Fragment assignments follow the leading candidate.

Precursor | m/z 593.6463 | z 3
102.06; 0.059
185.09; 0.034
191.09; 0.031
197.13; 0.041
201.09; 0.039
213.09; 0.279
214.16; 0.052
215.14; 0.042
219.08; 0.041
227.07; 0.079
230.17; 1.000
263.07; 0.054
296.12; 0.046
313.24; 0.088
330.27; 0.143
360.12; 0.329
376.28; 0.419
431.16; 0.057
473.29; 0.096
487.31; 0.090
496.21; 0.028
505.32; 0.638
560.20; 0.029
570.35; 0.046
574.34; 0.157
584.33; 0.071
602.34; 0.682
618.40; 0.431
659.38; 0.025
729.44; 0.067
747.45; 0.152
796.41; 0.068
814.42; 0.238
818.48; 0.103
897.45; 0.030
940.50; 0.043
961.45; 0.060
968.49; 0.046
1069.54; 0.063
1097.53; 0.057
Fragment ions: {"y1 +K[TMT6plex]": 376.28, "y2 +E": 505.32, "y3 +I": 618.40, "y4 +E": 747.45, "y5 +A": 818.48, "b3 +[Acetyl]-SDK[TMT6plex]": 602.34, "b5 +PD": 814.42, "b6 +M[Oxidation]": 961.45, "y2-H2O": 487.31, "y4-H2O": 729.44, "b2-H2O": 227.07, "b3-H2O": 584.33, "b5-H2O": 796.41, "b6-CH4SO": 897.45, "b7-CH4SO": 968.49, "b8-CH4SO": 1097.53, "a1": 102.06, "a3": 574.34, "internal PD-CO": 185.09, "internal M[Oxidation]A-CO": 191.09, "internal AE": 201.09, "internal PD": 213.09, "internal M[Oxidation]A": 219.08, "internal DM[Oxidation]": 263.07, "internal PDM[Oxidation]": 360.12, "internal PDM[Oxidation]A": 431.16, "internal DK[TMT6plex]": 473.29, "internal PDM[Oxidation]AE": 560.20, "internal DK[TMT6plex]P": 570.35, "cleaved tag": 230.17}
Peptide matches:
1. [Acetyl]-SDK[TMT6plex]PDM[Oxidation]AEIEK[TMT6plex] [near certain]
Chemical formula: C70[13C]8H129N15[15N]2O27S; Monoisotopic mass: 1777.9174 Da; Mass error: -0.2 ppm; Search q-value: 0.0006; Protein: Thymosin beta-4 (TMSB4X, P62328); Position in protein: 2-12; Organism: Homo sapiens

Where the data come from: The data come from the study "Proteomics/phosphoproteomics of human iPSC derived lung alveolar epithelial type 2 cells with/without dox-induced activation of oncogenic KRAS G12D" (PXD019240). The sample was prepared from Homo sapiens. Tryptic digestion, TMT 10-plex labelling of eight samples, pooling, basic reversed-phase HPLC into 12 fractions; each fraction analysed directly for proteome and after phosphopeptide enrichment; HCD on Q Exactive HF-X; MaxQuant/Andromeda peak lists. Recorded for this sample: strain: iPSC line with NKX2-1 GFP and SFTPC tdTomato reporters; material: iPSC-derived alveolar epithelial type 2 cells; genotype: doxycycline-inducible KRAS G12D in AAVS1; extract: whole proteome; tmt mix: doxycycline vs vehicle. Proteins were proteolysed with trypsin. Spectrometer: Q Exactive HF-X. Fragment m/z values are singly charged equivalents where a charge could be assigned, and as recorded otherwise.